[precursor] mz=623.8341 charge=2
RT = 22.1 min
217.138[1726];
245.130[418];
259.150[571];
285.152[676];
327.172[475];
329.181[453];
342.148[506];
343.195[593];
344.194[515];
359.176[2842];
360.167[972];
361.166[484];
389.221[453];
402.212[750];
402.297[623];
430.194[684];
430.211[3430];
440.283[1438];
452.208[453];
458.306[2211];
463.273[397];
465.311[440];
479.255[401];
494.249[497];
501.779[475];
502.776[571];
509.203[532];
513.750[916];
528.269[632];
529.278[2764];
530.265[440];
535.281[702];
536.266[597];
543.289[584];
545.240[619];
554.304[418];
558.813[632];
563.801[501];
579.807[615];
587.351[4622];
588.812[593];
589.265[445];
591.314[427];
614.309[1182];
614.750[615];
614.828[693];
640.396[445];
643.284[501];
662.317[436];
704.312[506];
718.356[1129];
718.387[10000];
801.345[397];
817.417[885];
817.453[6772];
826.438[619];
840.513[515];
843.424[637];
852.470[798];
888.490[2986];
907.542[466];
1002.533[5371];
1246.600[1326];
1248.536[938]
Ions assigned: 458.306 is y4; 587.351 is y5; 718.387 is y6; 817.453 is y7; 888.490 is y8; 1002.533 is y9; 501.779 is y9^2; 245.130 is b2; 359.176 is b3; 430.211 is b4; 529.278 is b5; 342.148 is b3-NH3; 643.284 is b6-NH3; 217.138 is a2; 402.212 is a4; 614.828 is precursor-H2O^2; 285.152 is internal NAV
Interpretation: MINAVMEGLLR, probability 99%
Modified residues: none
Monoisotopic mass: 1245.6573 Da
Explained intensity: 61%
Cleavages seen: 6 of 10
Protein match: 4-phytase (Amuc_0145, B2ULU5)
Species: Akkermansia muciniphila
Observed mass: 1245.654 Da

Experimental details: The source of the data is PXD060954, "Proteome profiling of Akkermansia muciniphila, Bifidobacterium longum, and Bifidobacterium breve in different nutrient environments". The sample under study is from Akkermansia muciniphila ATCC BAA-835. Sample details: strain: ATCC BAA-835; treatment: monoculture; medium: BHI base medium; material: cell pellet; time: 24 h. Enzyme: trypsin. MS used: timsTOF Pro.